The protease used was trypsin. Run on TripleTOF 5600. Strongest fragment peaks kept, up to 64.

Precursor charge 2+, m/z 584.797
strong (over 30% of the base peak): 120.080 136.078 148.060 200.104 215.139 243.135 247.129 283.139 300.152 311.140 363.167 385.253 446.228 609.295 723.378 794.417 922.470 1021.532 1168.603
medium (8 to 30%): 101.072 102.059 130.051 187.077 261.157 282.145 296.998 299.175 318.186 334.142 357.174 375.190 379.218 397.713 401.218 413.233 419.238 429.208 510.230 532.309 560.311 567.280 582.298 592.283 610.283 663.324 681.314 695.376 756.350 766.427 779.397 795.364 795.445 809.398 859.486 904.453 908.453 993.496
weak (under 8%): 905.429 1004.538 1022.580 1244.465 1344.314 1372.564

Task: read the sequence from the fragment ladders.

The precursor m/z of 584.797 at charge 2+ translates to a neutral mass of 1167.579 Da.

Beginning at water plus a proton (19.018), read the y ions from the C-terminus:
y1 148.060: +129.042 = E
y2 247.129: +99.069 = V
y3 375.190: +128.061 = Q
y4 446.228: +71.038 = A
y5 609.295: +163.067 = Y
y6 756.350: +147.055 = F
What remains between the final y ion and the whole peptide (MH+)? 412.24 = a gap, not read here

Series: b; read from: N-terminus; start: a proton (1.007):
b2 243.135: +242.128 = a gap that fits E + L/I, or K + N (order open)
b3 300.152: +57.017 = G
b4 413.233: +113.081 = L/I
b5 560.311: +147.078 = F
b6 723.378: +163.067 = Y
b7 794.417: +71.039 = A
b8 922.470: +128.053 = Q
b9 1021.532: +99.062 = V
Mass difference, last b ion to MH+ minus H2O: 129.04 = E

From these steps alone: {242.128}GLFYAQVE. Each L may be isoleucine.

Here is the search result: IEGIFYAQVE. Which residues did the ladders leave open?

242.128 Da is IE, whose residues add up to 242.127.
Whole peptide: calculated 1167.581 Da, measured 1167.579.

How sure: 0.95
Ion assignments: b6 at 723.378; y2 at 247.129; b8 at 922.470; y1 at 148.060; y4 at 446.228; b2 at 243.135; imm Y at 136.078; a2 at 215.139; internal FY at 311.140; b3 at 300.152; imm F at 120.080; b9 at 1021.532; internal AQ at 200.104; y5 at 609.295; internal YAQ at 363.167; b7 at 794.417; y1-H2O at 130.051; y3 at 375.190; a6 at 695.376; y8-H2O at 908.453; b5 at 560.311; internal AQV at 299.175; b4 at 413.233; imm Q at 101.072; y3-H2O at 357.174; b3-H2O at 282.145; y6 at 756.350; b8-H2O at 904.453; b8-NH3 at 905.429